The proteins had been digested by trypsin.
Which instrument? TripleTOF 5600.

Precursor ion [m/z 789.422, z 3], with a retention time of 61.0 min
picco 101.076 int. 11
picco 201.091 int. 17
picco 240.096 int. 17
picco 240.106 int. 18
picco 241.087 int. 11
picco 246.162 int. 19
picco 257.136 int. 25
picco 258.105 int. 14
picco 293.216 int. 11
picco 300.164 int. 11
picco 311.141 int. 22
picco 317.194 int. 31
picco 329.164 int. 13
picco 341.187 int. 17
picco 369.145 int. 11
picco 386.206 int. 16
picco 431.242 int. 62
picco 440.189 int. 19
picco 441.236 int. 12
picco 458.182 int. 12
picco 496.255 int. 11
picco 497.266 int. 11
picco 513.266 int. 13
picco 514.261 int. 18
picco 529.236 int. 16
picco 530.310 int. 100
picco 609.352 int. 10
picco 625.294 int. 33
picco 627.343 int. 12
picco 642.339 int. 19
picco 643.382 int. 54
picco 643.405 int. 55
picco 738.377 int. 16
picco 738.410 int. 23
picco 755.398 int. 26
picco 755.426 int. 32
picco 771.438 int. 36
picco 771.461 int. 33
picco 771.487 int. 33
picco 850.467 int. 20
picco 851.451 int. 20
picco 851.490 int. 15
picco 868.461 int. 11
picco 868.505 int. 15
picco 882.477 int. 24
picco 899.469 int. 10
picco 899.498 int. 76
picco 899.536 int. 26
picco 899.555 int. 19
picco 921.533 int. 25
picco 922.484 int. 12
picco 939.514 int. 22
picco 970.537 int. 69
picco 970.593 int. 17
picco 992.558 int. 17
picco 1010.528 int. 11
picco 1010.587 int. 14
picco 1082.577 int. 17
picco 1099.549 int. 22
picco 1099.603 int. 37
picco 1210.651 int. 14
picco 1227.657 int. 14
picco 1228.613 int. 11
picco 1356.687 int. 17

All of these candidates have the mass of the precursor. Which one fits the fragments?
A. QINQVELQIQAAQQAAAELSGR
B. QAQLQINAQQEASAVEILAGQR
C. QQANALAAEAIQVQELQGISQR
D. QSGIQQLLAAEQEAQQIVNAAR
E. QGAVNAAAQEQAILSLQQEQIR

Candidate D, QSGIQQLLAAEQEAQQIVNAAR.

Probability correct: 0.99
Interpreted peaks: internal AE at 201.091, internal EQ-18 at 240.096, y2 at 246.162, y5-17^2 at 257.136, internal EQ at 258.105, y3-17 at 300.164, y3 at 317.194, b4 at 386.206, y4 at 431.242, b5-18 at 496.255, y5-17 at 513.266, b5 at 514.261, y5 at 530.310, b6-17 at 625.294, b6 at 642.339, y6 at 643.382, b7-17 at 738.377, b7 at 755.398, y7 at 771.438, b8-18 at 850.467, b8-17 at 851.451, b8 at 868.505, y8-17 at 882.477, y8 at 899.498, b9-18 at 921.533, b9-17 at 922.484, b9 at 939.514, y9 at 970.537, b10-18 at 992.558, b10 at 1010.587, y10-17 at 1082.577, y10 at 1099.603, y11-17 at 1210.651, y11 at 1227.657, y12 at 1356.687